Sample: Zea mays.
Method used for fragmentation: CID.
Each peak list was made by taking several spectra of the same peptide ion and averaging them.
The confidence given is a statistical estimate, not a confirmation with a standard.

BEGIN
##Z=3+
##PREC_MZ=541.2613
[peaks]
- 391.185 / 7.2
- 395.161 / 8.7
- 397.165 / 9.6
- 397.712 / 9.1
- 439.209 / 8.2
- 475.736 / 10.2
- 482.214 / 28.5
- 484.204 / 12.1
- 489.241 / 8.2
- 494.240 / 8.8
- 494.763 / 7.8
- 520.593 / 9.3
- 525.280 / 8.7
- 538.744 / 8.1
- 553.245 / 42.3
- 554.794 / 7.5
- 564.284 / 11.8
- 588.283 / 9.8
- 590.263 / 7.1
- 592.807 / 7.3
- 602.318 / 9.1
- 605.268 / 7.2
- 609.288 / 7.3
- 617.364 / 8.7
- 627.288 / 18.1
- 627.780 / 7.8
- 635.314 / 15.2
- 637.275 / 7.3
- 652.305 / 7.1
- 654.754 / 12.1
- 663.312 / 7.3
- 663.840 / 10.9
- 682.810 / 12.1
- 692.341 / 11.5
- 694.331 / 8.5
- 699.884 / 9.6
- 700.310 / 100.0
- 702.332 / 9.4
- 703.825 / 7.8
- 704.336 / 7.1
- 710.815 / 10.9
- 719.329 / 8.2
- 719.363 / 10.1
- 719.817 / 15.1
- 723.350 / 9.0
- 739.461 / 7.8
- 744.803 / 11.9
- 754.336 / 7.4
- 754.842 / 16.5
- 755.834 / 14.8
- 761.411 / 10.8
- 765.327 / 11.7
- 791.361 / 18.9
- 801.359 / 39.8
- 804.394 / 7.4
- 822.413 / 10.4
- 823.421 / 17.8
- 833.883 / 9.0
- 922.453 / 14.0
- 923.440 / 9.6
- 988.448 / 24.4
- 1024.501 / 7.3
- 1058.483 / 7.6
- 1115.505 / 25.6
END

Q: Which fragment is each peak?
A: {"482.214": "y3 +C[Carbamidomethyl]FR", "553.245": "y4 +A", "700.310": "y5 +F", "801.359": "y6 +T", "494.240": "y7++ +W", "1058.483": "y8 +A", "1115.505": "y9 +G", "719.329": "y12++ +GQH", "754.842": "y13++ +A", "564.284": "b6", "635.314": "b7 +A", "922.453": "b9 +WT", "710.815": "y12-NH3++", "489.241": "b5-H2O", "804.394": "b8-NH3"}

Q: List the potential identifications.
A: LAGQHGAWTFAC[Carbamidomethyl]FR
Posterior probability: 99%

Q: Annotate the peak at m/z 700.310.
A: m/z 700.310 corresponds to y5, i.e. the last 5 residues (FACFR), charge 1+.

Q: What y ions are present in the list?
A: y3, y4, y5, y6, y7, y8, y9, y12 and y13.